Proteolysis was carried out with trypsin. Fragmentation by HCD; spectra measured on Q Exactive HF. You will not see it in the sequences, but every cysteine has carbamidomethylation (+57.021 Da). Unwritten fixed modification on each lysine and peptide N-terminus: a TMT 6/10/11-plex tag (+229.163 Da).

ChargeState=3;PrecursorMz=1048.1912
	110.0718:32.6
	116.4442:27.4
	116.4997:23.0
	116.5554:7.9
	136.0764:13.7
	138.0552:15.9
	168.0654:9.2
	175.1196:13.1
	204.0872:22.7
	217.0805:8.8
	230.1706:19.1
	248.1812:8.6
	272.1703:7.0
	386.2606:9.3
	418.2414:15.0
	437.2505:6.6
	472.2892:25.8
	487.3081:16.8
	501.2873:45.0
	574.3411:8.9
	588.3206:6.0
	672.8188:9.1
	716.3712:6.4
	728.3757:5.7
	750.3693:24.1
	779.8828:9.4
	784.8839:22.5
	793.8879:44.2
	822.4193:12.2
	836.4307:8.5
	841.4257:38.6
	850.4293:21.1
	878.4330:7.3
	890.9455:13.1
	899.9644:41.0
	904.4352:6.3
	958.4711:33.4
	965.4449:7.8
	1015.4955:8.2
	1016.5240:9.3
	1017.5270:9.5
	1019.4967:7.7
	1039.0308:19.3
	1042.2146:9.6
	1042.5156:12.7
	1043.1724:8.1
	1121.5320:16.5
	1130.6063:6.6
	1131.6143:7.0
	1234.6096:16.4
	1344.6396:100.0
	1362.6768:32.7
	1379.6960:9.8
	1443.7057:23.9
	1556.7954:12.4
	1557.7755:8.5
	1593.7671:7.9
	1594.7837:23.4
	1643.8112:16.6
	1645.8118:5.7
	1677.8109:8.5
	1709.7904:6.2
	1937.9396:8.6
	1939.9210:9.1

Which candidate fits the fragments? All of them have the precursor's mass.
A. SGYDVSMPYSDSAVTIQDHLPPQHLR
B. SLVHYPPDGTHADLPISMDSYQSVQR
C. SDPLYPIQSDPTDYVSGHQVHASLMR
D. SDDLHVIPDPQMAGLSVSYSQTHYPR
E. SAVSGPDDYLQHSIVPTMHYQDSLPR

Option E.

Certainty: 99%
Annotation: 175.1196 y1, 272.1703 y2, 472.2892 y4, 878.4330 y7, 1015.4955 y8, 1344.6396 y11, 672.8188 y11^2, 1443.7057 y12, 1556.7954 y13, 1643.8112 y14, 822.4193 y14^2, 890.9455 y15^2, 487.3081 b3, 574.3411 b4, 958.4711 b8, 1121.5320 b9, 1234.6096 b10, 1362.6768 b11, 750.3693 b12^2, 793.8879 b13^2, 850.4293 b14^2, 899.9644 b15^2, 784.8839 b13-H2O^2, 841.4257 b14-H2O^2, 1042.5156 prec-NH3^3, 437.2505 int. HSIV, 110.0718 immonium H, 136.0764 immonium Y, 230.1706 intact tag